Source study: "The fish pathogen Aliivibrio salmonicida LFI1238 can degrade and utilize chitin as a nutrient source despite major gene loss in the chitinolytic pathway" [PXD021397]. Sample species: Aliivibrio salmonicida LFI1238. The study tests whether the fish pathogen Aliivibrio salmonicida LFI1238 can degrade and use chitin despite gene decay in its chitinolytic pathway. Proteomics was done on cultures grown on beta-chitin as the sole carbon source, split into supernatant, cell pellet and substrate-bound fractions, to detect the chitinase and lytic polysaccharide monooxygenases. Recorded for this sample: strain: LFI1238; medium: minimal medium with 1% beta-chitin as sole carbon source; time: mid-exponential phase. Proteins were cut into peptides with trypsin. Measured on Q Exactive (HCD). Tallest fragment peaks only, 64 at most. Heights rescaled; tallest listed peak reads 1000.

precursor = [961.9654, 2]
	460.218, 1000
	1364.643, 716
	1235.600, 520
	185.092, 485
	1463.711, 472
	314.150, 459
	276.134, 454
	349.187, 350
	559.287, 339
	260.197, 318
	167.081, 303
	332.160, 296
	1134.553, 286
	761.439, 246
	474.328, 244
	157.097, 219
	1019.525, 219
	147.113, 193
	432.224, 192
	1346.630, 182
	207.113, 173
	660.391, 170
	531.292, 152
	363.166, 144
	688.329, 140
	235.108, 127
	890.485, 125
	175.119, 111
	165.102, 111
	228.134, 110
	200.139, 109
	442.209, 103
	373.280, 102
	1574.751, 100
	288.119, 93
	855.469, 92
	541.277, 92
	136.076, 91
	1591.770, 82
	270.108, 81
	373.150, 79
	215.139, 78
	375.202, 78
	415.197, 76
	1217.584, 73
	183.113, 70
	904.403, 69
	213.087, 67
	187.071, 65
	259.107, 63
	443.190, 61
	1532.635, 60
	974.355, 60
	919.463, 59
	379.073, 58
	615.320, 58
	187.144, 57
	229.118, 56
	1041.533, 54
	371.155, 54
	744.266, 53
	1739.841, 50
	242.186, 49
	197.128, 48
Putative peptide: PSFQVETDEETGETILK, probability 99%
Monoisotopic mass: 1921.9157 Da; Error: +0.3 ppm; Intensity explained: 86%; Bonds covered: 14 of 16; Source protein: Elongation factor G (fusA, B6ENH1); Observed mass: 1921.916 Da; Specificity: one end was not made by the enzyme
Annotated peaks:
- y1, 147.113
- y2, 260.197
- y3, 373.280
- y4, 474.328
- y6, 660.391
- y7, 761.439
- y8, 890.485
- y9, 1019.525
- y10, 1134.553
- y11, 1235.600
- y12, 1364.643
- y13, 1463.711
- y14, 1591.770
- b2, 185.092
- b3, 332.160
- b4, 460.218
- b5, 559.287
- b6, 688.329
- b8, 904.403
- y2-H2O, 242.186
- y11-H2O, 1217.584
- y12-H2O, 1346.630
- y14-NH3, 1574.751
- b2-H2O, 167.081
- b3-H2O, 314.150
- b4-H2O, 442.209
- b4-NH3, 443.190
- b5-H2O, 541.277
- b14-H2O, 1532.635
- a2, 157.097
- a4, 432.224
- a5, 531.292
- int(GE), 187.071
- int(TI-CO), 187.144
- int(TI-H2O), 197.128
- int(QV-CO), 200.139
- int(SF-CO), 207.113
- int(TI), 215.139
- int(QV), 228.134
- int(VE), 229.118
- int(SF), 235.108
- int(ETG-H2O), 270.108
- int(FQ), 276.134
- int(ETG), 288.119
- int(SFQ), 363.166
- int(FQV), 375.202